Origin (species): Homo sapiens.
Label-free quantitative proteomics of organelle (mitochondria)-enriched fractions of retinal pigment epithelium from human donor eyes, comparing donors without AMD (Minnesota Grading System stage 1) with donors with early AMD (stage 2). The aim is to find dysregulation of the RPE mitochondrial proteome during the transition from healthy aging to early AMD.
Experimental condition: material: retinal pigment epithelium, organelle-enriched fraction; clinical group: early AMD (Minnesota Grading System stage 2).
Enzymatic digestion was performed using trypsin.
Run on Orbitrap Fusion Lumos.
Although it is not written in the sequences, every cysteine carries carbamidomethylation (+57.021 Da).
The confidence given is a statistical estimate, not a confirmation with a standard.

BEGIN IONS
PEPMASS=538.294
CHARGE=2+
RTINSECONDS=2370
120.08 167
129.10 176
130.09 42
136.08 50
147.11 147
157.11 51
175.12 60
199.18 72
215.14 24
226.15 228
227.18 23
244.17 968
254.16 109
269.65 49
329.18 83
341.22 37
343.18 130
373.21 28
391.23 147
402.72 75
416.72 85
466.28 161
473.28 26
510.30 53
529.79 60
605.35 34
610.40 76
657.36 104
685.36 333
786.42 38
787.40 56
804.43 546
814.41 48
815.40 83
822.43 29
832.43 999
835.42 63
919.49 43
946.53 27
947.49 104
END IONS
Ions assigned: y1 at 147.11, y2 at 244.17, y3 at 391.23, y6 at 822.43, y7 at 919.49, b2 at 254.16, b4 2+ at 269.65, b5 at 685.36, b5 2+ at 343.18, b6 at 832.43, b6 2+ at 416.72, y1-H2O at 129.10, y1-NH3 at 130.09, y2-H2O at 226.15, b3-H2O at 373.21, b6-NH3 at 815.40, a5 at 657.36, a6 at 804.43, imm. F at 120.08
Best candidate: RPHFFFPK
Assignment confidence: 99%
Close rivals: none found
PTMs: none
Theoretical neutral mass: 1074.5763 Da
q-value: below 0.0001
From protein: Clusterin (CLU, P10909)
Taxon: Homo sapiens
Residues whose order the peaks leave open: H3-F4